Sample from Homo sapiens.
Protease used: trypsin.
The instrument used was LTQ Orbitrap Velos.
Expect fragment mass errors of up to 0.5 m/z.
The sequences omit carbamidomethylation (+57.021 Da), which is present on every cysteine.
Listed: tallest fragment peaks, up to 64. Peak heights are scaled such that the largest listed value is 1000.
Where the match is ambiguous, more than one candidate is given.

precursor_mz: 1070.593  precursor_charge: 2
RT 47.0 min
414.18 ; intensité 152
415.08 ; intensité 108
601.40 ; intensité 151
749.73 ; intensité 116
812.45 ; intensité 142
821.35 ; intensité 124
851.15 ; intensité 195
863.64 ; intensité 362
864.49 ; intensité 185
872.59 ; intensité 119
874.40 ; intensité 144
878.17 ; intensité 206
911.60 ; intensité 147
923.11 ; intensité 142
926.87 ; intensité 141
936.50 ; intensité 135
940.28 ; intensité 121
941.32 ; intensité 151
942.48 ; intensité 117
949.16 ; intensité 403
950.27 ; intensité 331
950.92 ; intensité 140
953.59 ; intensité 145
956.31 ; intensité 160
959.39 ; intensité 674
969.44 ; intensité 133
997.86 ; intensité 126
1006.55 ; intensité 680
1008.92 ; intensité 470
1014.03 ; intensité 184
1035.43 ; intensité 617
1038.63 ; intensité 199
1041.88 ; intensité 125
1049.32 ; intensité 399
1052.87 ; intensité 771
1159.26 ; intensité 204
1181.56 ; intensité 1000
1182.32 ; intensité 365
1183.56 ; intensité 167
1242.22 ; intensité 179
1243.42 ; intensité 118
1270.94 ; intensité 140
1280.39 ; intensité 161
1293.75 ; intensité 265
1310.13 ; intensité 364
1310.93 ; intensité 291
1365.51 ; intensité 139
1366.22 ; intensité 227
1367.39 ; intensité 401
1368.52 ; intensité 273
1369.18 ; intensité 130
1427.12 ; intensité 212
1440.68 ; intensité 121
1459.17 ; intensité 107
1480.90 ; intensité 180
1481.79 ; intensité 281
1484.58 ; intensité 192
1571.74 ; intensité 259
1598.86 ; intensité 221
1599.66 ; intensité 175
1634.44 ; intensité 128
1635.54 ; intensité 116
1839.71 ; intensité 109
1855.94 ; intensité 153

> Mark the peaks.
y9	956.31
y11	1181.56
y13	1367.39
y14	1480.90
y19^2	1014.03
b4	414.18
b9	959.39
b15	1598.86
b18^2	949.16
b9-H2O	941.32
y13+i	1368.52

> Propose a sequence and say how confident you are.
IKGDMDISVPKLEGDLKGPK
Estimated probability: 0.99

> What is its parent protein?
Neuroblast differentiation-associated protein AHNAK (AHNAK, Q09666), residues 4533 to 4552.

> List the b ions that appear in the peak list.
b4, b9, b15 and b18.

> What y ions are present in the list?
y9, y11, y13, y14 and y19.

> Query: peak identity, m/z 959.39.
m/z 959.39 is due to b9, that is, the first 9 residues (IKGDMDISV), charge 1+.